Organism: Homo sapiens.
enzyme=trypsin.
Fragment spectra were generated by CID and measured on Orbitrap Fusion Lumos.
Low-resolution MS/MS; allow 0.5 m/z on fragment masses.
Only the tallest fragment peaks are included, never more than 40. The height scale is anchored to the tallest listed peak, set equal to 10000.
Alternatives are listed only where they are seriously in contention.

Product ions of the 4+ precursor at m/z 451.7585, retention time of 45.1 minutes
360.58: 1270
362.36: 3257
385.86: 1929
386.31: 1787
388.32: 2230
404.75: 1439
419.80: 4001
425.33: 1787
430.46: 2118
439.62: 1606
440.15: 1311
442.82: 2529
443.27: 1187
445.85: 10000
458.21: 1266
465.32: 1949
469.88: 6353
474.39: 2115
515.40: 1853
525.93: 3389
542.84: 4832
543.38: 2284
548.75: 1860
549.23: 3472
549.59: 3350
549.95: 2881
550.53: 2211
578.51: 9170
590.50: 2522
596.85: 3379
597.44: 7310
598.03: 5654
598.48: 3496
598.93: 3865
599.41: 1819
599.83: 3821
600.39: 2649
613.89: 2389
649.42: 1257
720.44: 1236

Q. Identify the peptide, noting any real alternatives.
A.
* (tmtpro)-C(cam)IAAHQRPDK(tmtpro) (confidence 90%)

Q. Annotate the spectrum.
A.
578.51,y7++ or b2
542.84,y6++
362.36,y6+++
613.89,y8++
474.39,y5++
465.32,b1
649.42,b3
720.44,b4

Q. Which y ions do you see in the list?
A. y5, y6 and y8.

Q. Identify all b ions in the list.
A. b1, b3 and b4.